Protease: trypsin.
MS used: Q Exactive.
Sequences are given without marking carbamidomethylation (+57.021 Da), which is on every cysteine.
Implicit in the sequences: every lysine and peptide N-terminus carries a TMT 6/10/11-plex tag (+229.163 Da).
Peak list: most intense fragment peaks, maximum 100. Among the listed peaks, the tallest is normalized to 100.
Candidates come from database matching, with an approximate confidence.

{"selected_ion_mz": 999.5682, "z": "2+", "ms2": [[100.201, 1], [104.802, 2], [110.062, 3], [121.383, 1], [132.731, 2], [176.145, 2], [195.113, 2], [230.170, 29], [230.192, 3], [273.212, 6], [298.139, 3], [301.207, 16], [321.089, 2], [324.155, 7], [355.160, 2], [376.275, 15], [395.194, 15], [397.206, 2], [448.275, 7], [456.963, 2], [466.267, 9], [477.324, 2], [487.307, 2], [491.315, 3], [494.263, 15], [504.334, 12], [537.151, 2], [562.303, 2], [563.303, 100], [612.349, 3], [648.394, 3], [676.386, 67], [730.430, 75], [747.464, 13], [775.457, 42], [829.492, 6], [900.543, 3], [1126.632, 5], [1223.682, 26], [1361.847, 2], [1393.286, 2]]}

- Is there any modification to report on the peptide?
  No, there is none to report.

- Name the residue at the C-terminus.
  Lysine, symbol K.

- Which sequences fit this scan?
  {"AFDLVPPEAVPEQK": "firm, 99%"}

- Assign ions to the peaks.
  376.275 is y1; 504.334 is y2; 730.430 is y4; 829.492 is y5; 900.543 is y6; 1126.632 is y8; 1223.682 is y9; 612.349 is y9++; 301.207 is b1; 448.275 is b2; 563.303 is b3; 676.386 is b4; 775.457 is b5; 487.307 is y2-NH3; 273.212 is a1; 648.394 is a4; 747.464 is a5; 195.113 is PP internal; 298.139 is PEA internal; 324.155 is PPE internal; 355.160 is PEQ internal; 395.194 is PPEA internal; 397.206 is PEAV internal; 494.263 is PPEAV internal; 230.170 is intact tag

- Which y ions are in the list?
  y1, y2, y4, y5, y6, y8 and y9.